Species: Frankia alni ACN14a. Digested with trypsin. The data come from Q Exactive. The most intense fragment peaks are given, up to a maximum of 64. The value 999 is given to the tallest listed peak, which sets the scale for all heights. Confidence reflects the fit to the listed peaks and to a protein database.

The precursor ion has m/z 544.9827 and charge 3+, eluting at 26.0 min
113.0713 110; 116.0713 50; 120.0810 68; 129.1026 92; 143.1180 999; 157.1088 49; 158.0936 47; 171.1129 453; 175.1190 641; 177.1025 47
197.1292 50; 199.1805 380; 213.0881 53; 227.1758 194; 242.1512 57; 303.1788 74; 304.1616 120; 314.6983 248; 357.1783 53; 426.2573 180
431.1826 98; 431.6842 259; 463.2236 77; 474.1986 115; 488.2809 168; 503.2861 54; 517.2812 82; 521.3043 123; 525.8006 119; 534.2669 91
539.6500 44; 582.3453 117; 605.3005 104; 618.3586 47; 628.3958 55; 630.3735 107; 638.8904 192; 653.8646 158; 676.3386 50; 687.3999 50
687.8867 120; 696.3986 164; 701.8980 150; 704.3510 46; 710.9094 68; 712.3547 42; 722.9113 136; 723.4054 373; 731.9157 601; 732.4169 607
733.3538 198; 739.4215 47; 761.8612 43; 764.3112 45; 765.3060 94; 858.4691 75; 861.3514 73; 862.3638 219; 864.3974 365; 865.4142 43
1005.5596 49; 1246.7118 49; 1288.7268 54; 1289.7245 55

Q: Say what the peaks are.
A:
175.1190	y1
628.3958	y5
314.6983	y5++
525.8006	y8++
582.3453	y9++
638.8904	y10++
696.3986	y11++
731.9157	y12++
488.2809	y12+++
521.3043	y13+++
171.1129	b2
242.1512	b3
357.1783	b4
1005.5596	b9
503.2861	b9++
157.1088	y1-H2O
158.0936	y1-NH3
739.4215	y6-H2O
517.2812	y8-NH3++
630.3735	y10-NH3++
687.3999	y11-H2O++
687.8867	y11-NH3++
722.9113	y12-H2O++
723.4054	y12-NH3++
143.1180	a2
199.1805	int(LL-CO)
227.1758	int(LL)
732.4169	y12++ isotope

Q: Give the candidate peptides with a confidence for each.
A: AVADLLHREPTVRR (99%)